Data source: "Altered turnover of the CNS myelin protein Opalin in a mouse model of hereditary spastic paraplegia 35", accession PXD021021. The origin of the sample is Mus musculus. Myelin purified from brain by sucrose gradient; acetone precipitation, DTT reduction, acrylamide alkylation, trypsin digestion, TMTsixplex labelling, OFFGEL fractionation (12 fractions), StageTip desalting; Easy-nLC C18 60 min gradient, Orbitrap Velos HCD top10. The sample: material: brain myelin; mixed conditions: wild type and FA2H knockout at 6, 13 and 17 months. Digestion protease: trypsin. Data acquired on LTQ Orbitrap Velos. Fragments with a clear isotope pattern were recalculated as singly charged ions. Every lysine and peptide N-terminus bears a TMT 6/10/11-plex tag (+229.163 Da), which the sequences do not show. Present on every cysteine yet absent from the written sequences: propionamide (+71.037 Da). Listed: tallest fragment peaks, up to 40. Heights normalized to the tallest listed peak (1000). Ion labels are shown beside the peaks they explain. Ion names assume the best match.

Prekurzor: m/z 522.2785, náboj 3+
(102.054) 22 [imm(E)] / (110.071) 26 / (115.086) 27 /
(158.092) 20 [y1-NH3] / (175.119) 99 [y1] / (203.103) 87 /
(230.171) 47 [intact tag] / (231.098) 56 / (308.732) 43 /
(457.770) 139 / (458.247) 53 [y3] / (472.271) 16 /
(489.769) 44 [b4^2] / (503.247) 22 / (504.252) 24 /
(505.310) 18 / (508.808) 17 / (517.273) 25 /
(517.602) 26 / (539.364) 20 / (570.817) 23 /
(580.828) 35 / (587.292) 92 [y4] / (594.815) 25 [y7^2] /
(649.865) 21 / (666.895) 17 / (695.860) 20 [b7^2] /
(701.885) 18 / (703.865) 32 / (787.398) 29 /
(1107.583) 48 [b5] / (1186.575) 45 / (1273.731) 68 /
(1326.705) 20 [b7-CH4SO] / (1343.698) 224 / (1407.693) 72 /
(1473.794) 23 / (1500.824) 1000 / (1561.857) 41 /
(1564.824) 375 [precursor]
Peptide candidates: {"M(ox)KEDEPWR": "probable"}
Modified residues: oxidation on M1 | Chemical formula: C63[13C]8H111N15[15N]2O20S | Share of listed intensity explained: 28% | Protein: Solute carrier family 12 member 2 (Slc12a2, P55012) | Observed mass: 1563.814 Da | Stretches of unproven order: K2-D4, P6-W7